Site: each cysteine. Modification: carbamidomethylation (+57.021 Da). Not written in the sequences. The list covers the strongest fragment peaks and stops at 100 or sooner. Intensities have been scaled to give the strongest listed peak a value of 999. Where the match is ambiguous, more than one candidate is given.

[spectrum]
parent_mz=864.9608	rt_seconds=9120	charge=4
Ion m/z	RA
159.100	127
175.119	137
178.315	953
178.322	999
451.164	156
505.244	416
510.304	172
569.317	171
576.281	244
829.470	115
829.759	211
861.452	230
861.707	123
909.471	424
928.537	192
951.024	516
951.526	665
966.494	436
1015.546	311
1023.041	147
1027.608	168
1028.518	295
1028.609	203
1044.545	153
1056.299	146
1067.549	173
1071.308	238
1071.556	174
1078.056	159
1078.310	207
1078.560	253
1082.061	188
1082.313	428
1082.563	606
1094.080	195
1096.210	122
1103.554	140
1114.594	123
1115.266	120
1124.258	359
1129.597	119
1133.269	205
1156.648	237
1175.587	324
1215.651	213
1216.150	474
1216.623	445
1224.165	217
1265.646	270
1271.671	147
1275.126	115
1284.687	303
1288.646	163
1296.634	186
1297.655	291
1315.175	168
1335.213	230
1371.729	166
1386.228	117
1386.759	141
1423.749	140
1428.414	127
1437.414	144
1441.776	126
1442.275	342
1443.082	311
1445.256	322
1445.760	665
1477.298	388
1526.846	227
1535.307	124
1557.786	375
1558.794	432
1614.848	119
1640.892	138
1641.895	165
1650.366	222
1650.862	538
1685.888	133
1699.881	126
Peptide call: AAVMDALTTHFRPEFINRVDEVVIFEPLAR, firm
Modifications: none; Calculated monoisotopic mass: 3455.8024 Da; Error: +3.4 ppm; Explained intensity: 52%; Bonds covered: 18 of 29; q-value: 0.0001; Precursor neutral mass: 3455.814 Da; Order not shown by the fragments: A1-D5, L7-H10, R12-P13, F15-I16, E26-L28
What each peak is: 1445.760 = c25^2+ isotope; 951.526 = z16^2+ isotope; 1650.862 = c29^2+ isotope; 951.024 = z16^2+; 1216.150 = z20^2+ isotope; 966.494 = c17^2+; 1558.794 = c14 isotope; 909.471 = c16^2+; 505.244 = c5; 1477.298 = z25^2+; 1557.786 = c14; 1442.275 = z24^2+ isotope; 1175.587 = c11; 1445.256 = c25^2+; 1015.546 = z17^2+; 1028.518 = c10; 1265.646 = c22^2+; 576.281 = c6; 1156.648 = z10; 1526.846 = z13; 1650.366 = c29^2+; 1215.651 = z20^2+; 1028.609 = z9+1; 1094.080 = c19^2+; 928.537 = z8; 569.317 = z5; 1027.608 = z9; 1315.175 = c23^2+; 1371.729 = c24^2+; 1641.895 = z14+1; 1044.545 = c18^2+; 1271.671 = z11; 1386.759 = y12; 1640.892 = z14; 175.119 = y1; 159.100 = z1; 1441.776 = z24^2+; 1614.848 = c28^2+; 829.470 = z7

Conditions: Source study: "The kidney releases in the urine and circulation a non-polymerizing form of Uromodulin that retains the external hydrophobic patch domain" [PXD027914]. Digestion enzyme: trypsin. Note that fragmentation was by EThcD.